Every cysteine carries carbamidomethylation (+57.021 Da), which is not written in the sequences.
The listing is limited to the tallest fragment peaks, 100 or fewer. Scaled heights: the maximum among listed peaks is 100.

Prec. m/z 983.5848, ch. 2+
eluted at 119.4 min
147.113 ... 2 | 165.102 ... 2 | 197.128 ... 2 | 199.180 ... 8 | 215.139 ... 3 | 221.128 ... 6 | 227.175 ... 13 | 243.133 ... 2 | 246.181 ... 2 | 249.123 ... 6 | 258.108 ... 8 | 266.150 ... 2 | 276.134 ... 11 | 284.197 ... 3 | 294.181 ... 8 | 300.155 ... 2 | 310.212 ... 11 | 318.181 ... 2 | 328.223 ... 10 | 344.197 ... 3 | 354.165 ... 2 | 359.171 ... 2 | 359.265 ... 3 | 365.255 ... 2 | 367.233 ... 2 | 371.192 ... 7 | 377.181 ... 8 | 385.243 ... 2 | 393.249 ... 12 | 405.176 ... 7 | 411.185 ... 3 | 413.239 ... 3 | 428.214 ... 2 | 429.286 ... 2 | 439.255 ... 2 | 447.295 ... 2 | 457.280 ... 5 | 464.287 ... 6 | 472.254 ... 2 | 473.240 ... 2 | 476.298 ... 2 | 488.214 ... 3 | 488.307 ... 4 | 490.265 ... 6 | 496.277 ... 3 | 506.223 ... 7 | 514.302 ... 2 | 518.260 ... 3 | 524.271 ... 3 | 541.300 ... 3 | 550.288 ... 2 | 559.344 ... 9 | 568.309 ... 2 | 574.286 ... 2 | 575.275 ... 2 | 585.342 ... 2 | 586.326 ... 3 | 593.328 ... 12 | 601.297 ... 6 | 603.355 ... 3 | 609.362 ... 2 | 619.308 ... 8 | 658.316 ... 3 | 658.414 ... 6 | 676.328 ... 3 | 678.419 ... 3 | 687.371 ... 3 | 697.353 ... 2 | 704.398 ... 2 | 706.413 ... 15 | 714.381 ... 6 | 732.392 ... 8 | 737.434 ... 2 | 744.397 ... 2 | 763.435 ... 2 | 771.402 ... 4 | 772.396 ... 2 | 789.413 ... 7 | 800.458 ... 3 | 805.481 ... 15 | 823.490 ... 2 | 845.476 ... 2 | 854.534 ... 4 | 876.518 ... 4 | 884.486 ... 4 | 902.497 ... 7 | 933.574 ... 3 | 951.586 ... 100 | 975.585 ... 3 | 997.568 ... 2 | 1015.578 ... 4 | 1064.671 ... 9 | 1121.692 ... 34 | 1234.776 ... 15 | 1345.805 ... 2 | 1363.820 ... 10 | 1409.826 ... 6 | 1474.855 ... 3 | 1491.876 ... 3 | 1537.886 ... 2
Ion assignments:
147.113  y1
246.181  y2
359.265  y3
488.307  y4
559.344  y5
658.414  y6
854.534  y8
951.586  y9
476.298  y9^2
1064.671  y10
1121.692  y11
1234.776  y12
1363.820  y13
1491.876  y14
227.175  b2
328.223  b3
603.355  b5
732.392  b6
845.476  b7
902.497  b8
1015.578  b9
933.574  y9-18
1345.805  y13-18
1474.855  y14-17
737.434  y14-18^2
310.212  b3-18
457.280  b4-18
585.342  b5-18
586.326  b5-17
714.381  b6-18
884.486  b8-18
997.568  b9-18
199.180  a2
704.398  a6
197.128  int PV
215.139  int LT
221.128  int TF-28
243.133  int EL
249.123  int TF
258.108  int QE
276.134  int FQ
284.197  int LGL
294.181  int PPV
300.155  int ELG
359.171  int TFQ-18
367.233  int PVVA
371.192  int QEL
377.181  int TFQ
393.249  int PPVV
405.176  int FQE
413.239  int ELGL
428.214  int QELG
464.287  int PPVVA
490.265  int LTFQ
496.277  int PVVAE
506.223  int TFQE
518.260  int FQEL
593.328  int PPVVAE
609.362  int PVVAEL
Proposed sequence: ILTFQELGLPPVVAELVK
Chance of being right: 99%
Lower-ranked matches: nothing close
Modifications: none
Calculated mass: 1965.1551 Da
Precursor mass error: -0.0 ppm
Intensity explained: 76%
Bond coverage: 15 of 17
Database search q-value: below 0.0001
Measured neutral mass: 1965.155 Da
Order not shown by the fragments: P11-V12

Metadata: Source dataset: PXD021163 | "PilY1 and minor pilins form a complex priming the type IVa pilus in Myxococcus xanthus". The sample material stems from Myxococcus xanthus DK 1622. Recorded for this sample: strain: DK1622 derivative. Enzyme used for proteolysis: trypsin. Which instrument? Q Exactive.